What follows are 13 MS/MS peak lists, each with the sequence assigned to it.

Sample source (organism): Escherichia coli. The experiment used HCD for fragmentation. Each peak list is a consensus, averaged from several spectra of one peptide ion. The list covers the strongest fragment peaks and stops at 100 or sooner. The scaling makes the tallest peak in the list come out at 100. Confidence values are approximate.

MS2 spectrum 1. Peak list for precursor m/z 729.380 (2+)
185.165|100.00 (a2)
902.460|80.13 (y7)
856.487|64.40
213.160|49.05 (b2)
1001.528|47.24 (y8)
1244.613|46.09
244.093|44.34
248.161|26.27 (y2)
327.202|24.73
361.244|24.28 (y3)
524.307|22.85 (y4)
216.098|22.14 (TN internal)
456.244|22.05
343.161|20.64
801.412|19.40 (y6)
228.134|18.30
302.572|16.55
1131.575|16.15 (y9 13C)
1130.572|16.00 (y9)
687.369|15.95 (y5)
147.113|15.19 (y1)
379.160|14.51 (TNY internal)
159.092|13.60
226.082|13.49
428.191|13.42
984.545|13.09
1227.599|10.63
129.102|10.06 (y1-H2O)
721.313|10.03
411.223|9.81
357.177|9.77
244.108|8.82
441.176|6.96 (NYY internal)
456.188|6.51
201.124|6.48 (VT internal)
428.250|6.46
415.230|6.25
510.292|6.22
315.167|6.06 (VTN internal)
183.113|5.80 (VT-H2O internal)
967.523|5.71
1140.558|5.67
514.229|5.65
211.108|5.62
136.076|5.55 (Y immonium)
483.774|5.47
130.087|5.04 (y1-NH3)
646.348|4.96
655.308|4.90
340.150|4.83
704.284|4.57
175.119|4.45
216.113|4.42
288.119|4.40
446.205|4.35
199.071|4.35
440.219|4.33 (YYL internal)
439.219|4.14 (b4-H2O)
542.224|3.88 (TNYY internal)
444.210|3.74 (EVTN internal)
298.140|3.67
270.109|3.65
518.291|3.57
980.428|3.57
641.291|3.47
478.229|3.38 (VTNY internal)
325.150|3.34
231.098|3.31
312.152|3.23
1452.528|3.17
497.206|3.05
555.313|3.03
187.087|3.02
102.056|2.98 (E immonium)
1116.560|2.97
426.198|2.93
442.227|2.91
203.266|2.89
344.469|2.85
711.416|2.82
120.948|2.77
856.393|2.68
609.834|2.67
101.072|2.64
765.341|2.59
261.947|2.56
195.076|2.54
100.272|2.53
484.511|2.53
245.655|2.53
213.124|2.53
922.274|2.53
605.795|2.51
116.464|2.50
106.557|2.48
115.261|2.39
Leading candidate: VLN(deam)EVTNYYLTK
Probability: 99%
Mods: deamidation on N3
Calculated mass: 1456.7450 Da
Intensity explained: 49%

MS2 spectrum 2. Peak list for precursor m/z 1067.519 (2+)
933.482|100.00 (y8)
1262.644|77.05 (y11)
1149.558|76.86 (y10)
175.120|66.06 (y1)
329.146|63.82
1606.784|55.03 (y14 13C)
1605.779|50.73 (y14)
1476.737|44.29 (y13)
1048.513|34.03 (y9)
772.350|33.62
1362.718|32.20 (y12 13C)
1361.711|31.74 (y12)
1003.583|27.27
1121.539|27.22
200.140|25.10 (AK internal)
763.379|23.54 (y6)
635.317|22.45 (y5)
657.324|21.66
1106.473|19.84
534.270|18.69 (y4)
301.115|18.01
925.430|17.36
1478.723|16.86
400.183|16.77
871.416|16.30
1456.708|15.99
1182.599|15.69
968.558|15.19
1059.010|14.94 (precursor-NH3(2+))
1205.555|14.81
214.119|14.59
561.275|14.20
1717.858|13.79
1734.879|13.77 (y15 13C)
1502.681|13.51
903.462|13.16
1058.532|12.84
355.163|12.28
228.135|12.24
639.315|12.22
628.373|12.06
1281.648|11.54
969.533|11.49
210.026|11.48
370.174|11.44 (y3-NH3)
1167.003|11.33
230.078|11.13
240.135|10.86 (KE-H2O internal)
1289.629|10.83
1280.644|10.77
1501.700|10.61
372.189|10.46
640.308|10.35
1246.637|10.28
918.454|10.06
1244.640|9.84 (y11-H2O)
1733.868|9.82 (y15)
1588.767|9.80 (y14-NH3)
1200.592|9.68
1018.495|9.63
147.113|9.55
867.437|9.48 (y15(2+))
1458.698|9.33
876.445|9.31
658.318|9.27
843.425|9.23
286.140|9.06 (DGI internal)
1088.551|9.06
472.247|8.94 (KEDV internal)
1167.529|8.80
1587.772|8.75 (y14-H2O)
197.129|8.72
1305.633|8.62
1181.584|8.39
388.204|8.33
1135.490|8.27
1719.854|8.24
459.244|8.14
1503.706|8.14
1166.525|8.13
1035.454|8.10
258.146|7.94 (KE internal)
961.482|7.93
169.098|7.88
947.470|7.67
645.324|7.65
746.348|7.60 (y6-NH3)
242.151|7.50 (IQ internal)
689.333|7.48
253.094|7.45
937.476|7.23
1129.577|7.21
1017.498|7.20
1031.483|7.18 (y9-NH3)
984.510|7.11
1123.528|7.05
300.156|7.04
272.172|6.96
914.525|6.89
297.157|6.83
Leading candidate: VN(deam)DAKEDVLTDGIQTFPDR
Probability: 99%
Mods: deamidation on N2
Calculated mass: 2133.0226 Da
Intensity explained: 48%

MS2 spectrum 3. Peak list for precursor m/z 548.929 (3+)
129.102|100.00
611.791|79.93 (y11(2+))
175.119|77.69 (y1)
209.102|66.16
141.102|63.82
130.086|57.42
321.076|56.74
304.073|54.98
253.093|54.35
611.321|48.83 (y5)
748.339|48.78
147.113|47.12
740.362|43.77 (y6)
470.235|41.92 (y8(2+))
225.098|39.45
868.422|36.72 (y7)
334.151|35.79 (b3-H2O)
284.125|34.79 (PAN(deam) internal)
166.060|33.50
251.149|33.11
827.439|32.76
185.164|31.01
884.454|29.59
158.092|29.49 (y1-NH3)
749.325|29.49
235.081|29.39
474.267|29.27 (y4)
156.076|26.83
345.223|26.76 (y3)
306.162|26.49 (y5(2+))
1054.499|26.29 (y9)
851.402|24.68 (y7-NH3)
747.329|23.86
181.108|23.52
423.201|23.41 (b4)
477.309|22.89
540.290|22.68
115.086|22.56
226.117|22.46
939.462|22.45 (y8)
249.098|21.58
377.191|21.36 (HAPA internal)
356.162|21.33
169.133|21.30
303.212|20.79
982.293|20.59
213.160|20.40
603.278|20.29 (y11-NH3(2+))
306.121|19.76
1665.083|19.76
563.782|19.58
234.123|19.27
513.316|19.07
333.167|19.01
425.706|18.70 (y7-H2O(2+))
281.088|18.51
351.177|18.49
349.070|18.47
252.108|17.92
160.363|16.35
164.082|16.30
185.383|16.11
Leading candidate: VN(deam)HAPAN(deam)AQEHEVAR
Probability: 99%
Mods: deamidation on N2 and deamidation on N7
Calculated mass: 1643.7652 Da
Intensity explained: 33%

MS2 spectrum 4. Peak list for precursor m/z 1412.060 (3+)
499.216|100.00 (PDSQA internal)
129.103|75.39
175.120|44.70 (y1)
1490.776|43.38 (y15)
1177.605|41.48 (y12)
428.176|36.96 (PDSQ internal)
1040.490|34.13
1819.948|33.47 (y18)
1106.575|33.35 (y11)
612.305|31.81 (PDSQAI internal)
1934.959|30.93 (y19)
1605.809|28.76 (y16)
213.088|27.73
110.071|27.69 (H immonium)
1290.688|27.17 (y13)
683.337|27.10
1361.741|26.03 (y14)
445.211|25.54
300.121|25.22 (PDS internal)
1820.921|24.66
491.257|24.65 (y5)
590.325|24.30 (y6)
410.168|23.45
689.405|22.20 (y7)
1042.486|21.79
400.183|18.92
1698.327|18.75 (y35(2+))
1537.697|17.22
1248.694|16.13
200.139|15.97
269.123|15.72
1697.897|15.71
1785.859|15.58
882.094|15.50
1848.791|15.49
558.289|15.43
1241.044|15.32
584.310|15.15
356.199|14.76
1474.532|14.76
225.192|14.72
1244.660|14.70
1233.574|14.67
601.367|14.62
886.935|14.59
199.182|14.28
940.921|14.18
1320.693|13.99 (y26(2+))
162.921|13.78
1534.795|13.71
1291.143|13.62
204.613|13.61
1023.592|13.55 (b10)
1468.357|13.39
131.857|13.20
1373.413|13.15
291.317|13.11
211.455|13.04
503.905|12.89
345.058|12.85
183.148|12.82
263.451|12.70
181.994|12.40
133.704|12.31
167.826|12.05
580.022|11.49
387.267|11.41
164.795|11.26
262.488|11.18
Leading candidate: VKPDSQAIALAAGASDVIGN(deam)AHIVDTLDEALAGC(cam)SLVVGTSAR
Probability: 90%
Mods: deamidation on N20 and carbamidomethylation on C34
Calculated mass: 4233.1587 Da
Intensity explained: 44%
Protein's organism: Escherichia coli

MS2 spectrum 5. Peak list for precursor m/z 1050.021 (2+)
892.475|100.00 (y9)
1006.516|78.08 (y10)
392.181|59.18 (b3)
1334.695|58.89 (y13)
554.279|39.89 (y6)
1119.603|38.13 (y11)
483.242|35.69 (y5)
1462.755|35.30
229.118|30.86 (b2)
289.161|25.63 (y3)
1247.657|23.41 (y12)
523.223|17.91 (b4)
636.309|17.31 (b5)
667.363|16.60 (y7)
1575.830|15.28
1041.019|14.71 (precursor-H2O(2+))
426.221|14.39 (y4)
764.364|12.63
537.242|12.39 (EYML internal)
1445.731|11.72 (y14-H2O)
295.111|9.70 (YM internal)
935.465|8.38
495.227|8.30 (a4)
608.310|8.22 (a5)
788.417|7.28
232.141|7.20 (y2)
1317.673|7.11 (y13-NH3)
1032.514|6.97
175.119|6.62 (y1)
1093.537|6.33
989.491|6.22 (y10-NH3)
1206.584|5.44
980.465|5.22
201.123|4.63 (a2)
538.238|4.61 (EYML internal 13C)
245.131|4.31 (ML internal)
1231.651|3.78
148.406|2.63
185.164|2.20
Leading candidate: VEYMLQ(deam)SQINPQLAGHGGR
Probability: 99%
Mods: deamidation on Q6
Calculated mass: 2098.0266 Da
Intensity explained: 86%
Protein's organism: Escherichia coli

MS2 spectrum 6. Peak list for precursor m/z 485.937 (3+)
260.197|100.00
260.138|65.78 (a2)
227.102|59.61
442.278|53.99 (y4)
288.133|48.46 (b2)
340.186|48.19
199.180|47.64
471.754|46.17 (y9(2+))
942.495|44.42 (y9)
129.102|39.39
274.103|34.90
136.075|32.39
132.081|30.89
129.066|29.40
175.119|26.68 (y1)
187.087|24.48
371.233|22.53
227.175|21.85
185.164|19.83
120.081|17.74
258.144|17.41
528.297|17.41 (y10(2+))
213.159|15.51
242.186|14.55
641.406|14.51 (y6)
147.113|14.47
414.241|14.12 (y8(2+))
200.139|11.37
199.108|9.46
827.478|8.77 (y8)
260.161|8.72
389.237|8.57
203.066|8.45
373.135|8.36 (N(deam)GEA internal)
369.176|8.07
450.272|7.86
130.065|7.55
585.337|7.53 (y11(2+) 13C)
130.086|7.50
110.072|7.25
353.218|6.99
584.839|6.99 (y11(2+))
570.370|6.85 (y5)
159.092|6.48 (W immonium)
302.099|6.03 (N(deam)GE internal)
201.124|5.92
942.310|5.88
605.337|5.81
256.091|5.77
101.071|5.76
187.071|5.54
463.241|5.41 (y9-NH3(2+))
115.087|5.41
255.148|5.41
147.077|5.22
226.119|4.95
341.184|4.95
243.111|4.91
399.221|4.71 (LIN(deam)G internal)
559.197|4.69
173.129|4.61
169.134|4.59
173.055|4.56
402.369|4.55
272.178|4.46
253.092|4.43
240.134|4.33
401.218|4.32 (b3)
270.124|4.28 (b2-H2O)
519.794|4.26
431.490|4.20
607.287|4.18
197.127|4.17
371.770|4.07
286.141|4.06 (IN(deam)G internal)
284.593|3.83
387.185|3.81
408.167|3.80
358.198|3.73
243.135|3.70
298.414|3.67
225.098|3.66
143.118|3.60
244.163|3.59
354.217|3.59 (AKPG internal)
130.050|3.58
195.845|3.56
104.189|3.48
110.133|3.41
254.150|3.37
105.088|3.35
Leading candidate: TWLIN(deam)GEAKPGLR
Probability: 99%
Mods: deamidation on N5
Calculated mass: 1454.7882 Da
Intensity explained: 32%
Protein's organism: Escherichia coli

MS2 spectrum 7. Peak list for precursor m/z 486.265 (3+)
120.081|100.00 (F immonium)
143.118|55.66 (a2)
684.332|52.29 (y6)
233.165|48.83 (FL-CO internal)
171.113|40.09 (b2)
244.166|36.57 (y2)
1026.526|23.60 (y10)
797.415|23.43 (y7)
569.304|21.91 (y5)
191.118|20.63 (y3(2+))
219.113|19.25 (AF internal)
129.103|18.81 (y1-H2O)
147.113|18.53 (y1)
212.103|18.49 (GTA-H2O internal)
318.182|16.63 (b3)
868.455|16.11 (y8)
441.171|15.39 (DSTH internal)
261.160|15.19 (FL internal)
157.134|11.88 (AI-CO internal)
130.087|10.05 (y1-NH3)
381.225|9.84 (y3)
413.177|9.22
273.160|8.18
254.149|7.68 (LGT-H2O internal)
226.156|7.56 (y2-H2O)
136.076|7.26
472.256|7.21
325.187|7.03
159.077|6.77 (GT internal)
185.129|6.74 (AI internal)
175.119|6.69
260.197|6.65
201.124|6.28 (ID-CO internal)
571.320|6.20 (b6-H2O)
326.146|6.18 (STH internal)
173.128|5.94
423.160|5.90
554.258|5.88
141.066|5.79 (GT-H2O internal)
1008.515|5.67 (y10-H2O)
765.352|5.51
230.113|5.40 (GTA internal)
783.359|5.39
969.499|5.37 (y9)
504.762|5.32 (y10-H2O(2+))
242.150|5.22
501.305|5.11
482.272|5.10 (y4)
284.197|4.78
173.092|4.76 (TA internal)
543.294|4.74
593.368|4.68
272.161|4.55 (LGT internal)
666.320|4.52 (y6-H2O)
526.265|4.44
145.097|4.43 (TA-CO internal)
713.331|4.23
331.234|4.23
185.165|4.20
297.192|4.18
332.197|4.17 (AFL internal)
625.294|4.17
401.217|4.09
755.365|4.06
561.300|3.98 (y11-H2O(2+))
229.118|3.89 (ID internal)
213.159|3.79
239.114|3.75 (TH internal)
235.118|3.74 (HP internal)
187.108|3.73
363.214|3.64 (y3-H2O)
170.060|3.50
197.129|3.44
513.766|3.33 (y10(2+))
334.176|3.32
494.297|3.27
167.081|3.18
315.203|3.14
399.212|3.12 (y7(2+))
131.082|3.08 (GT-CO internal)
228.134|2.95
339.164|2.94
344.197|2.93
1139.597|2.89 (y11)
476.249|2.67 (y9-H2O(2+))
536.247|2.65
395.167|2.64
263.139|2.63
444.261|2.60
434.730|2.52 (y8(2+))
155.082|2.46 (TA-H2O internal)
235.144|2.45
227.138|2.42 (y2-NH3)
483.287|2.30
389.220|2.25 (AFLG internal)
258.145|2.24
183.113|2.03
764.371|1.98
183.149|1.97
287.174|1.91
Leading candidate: VAFLGTAIDSTHPK
Probability: 99%
Mods: none
Calculated mass: 1455.7722 Da
Intensity explained: 79%

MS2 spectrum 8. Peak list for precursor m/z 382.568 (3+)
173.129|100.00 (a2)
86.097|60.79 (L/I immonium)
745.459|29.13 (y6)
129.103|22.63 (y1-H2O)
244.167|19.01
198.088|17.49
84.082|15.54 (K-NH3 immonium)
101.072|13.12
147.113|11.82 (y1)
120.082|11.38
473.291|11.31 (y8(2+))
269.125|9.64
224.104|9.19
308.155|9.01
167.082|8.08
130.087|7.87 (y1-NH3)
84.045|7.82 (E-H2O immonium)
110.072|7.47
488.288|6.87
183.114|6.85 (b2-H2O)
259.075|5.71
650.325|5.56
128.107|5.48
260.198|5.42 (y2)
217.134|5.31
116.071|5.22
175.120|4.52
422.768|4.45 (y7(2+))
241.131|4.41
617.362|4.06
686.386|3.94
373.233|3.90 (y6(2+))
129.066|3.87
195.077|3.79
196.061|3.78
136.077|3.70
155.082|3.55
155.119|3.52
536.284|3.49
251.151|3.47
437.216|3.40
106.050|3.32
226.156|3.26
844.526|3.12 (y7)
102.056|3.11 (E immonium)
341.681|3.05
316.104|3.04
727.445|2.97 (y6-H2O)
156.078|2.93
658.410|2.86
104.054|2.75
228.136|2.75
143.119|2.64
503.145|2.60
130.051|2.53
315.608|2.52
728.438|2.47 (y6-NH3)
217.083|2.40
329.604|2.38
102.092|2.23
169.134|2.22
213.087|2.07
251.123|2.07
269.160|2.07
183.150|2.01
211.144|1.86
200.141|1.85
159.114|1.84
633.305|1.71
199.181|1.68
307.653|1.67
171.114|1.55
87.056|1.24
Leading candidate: TVTVSLRELK
Probability: 99%
Mods: none
Calculated mass: 1144.6816 Da
Intensity explained: 54%
Protein's organism: Escherichia coli

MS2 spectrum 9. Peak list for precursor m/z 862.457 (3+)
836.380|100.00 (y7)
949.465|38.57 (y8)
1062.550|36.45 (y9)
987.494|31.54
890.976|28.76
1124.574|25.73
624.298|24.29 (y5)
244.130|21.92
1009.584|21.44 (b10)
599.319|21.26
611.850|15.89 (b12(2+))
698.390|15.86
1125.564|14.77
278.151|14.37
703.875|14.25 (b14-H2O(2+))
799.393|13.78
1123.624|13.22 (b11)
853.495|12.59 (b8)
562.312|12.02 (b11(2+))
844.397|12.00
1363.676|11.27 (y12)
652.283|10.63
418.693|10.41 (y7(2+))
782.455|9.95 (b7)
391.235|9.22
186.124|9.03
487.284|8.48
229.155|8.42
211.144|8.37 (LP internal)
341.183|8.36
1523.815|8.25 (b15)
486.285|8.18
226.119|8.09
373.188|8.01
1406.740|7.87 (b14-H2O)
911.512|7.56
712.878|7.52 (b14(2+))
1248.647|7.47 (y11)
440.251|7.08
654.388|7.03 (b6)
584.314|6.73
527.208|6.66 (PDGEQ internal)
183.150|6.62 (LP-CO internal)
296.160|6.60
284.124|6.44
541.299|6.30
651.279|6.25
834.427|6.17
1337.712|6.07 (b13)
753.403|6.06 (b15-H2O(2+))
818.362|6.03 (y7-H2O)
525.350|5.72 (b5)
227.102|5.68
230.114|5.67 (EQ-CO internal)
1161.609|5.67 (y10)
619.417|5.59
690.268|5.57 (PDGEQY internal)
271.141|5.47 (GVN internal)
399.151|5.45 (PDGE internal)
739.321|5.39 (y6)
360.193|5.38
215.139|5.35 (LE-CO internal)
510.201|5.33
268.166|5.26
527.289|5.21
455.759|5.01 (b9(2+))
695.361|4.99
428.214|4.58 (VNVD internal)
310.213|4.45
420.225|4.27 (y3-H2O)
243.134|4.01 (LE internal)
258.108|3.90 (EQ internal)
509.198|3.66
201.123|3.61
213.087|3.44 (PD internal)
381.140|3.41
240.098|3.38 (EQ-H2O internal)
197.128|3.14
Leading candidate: VRGVLEQAGVNVDSVILPDGEQYK
Probability: 99%
Mods: none
Calculated mass: 2584.3497 Da
Intensity explained: 55%
Protein's organism: Escherichia coli

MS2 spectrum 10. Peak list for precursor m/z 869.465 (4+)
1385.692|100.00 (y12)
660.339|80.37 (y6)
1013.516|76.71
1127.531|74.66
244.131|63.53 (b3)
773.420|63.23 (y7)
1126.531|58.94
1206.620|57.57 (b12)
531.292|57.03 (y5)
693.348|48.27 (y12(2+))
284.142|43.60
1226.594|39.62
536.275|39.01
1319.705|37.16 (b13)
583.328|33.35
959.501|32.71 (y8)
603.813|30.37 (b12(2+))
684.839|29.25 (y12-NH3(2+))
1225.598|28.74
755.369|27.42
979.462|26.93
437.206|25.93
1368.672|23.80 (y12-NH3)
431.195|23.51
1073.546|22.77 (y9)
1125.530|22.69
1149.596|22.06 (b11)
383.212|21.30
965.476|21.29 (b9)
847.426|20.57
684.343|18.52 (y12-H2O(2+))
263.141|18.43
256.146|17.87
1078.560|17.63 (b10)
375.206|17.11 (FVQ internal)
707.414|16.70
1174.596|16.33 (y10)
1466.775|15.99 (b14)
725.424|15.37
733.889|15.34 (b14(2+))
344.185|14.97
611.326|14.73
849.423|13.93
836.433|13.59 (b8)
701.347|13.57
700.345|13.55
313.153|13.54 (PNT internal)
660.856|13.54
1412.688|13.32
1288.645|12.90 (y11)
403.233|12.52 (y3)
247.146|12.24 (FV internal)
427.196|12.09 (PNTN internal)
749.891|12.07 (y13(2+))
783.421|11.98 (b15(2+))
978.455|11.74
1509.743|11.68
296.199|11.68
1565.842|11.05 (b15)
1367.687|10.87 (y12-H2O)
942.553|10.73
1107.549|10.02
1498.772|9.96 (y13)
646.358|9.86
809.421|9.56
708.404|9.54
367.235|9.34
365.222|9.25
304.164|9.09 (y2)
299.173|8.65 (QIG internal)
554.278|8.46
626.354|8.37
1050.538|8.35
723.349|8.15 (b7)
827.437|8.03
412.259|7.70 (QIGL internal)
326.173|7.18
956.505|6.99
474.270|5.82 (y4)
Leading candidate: VSGDIHNIELAGIFVQIGLLPNTNWLEGAVER
Probability: 99%
Mods: none
Calculated mass: 3473.8307 Da
Intensity explained: 52%
Protein's organism: Escherichia coli

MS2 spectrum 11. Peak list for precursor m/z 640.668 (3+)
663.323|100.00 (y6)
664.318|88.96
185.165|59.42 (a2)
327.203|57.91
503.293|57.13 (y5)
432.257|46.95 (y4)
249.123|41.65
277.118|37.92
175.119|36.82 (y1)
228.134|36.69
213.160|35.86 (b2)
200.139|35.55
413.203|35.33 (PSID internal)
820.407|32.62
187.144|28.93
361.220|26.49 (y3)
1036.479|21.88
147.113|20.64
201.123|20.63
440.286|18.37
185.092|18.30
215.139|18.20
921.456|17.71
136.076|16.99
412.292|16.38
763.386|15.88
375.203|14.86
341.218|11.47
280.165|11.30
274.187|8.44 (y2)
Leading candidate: VLN(deam)IFPSIDTGVC(cam)AASVR
Probability: 90%
Mods: deamidation on N3 and carbamidomethylation on C13
Calculated mass: 1918.9822 Da
Intensity explained: 41%
Protein's organism: Escherichia coli

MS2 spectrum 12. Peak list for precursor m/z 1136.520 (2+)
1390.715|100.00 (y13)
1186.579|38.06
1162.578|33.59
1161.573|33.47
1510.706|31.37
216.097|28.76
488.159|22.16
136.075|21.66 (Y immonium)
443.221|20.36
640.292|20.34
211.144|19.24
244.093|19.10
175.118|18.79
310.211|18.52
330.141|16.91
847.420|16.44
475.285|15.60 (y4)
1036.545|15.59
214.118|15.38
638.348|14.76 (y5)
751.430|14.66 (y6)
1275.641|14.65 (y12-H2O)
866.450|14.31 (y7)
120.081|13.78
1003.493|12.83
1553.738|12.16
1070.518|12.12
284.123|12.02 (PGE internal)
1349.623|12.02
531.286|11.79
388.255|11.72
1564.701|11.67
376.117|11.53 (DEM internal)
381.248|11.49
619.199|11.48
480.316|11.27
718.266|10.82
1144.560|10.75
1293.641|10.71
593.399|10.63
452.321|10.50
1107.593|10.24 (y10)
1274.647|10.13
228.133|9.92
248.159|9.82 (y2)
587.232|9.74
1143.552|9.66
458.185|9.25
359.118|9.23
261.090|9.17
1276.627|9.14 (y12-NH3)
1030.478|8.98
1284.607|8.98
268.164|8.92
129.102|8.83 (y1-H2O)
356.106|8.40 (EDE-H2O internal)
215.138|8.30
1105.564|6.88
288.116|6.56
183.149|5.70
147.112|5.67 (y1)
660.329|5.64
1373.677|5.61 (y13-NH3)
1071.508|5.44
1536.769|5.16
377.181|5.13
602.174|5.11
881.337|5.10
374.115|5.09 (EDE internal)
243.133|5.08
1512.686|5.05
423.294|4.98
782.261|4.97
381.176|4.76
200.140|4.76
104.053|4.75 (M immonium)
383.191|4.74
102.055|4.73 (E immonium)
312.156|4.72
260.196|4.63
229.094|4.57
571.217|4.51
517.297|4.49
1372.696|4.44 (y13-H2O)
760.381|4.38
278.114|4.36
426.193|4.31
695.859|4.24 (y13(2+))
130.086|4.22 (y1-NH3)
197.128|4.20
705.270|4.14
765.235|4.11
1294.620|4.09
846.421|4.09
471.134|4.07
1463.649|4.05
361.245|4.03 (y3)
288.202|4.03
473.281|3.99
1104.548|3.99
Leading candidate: VN(deam)EDEMYPGEAGIDIYNLTK
Probability: 99%
Mods: deamidation on N2
Calculated mass: 2271.0253 Da
Intensity explained: 27%
Protein's organism: Escherichia coli

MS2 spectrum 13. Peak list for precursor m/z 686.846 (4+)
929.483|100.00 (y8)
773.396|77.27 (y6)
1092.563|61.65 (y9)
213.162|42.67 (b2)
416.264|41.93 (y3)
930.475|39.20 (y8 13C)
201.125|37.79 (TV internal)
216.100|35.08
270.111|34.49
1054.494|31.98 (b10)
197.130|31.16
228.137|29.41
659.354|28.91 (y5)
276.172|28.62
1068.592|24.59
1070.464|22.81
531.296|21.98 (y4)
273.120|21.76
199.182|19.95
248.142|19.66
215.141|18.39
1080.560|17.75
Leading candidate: VLFSHPGSNDLDATVVYGVNQDQLR
Probability: 90%
Mods: none
Calculated mass: 2743.3566 Da
Intensity explained: 61%
Protein's organism: Escherichia coli